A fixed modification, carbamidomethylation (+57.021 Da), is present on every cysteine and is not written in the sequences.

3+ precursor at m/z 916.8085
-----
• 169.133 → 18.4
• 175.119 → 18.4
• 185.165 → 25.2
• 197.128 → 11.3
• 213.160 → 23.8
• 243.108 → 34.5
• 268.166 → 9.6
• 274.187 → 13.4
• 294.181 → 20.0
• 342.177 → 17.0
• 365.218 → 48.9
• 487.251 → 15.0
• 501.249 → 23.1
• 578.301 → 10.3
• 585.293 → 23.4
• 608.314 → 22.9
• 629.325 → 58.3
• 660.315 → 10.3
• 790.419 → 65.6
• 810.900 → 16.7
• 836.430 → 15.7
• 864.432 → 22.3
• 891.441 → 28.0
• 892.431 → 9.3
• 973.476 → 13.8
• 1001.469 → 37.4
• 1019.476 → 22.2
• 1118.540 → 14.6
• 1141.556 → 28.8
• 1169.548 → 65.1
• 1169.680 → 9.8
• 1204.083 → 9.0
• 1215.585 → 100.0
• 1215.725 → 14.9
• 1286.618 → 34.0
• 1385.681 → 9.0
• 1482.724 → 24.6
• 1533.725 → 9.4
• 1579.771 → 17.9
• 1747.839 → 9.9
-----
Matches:
#1 GGQVVQSHAHPAPPVAPVQGQQQFQR | fairly high
Formula: C120H186N40O35
Theoretical neutral mass: 2747.4004 Da
Error: +1.2 ppm
Intensity explained: 35%
Backbone bonds with an ion: 9 of 25
Protein's organism: Homo sapiens
Stretches of unproven order: G1-Q3, V5-A9, P11-A12, P13-A16, P17-Q19, G20-Q22, Q23-Q25
Peak assignments: 175.119 (y1), 243.108 (b3), 268.166 (internal PVA), 294.181 (internal PPV), 342.177 (b4), 365.218 (internal APPV), 501.249 (b10²⁺), 578.301 (y4), 585.293 (b12²⁺), 608.314 (y10²⁺), 790.419 (y14²⁺), 864.432 (b9), 891.441 (y7)

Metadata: In terms of species, the sample is from Homo sapiens. Experimental condition: clinical group: histologically normal; time: adult; material: CD8+ T cells; extract: basic reversed-phase peptide fractionation; method: basic reversed-phase fractionation, LTQ Orbitrap Elite; fraction: 05. Dissociation method: HCD.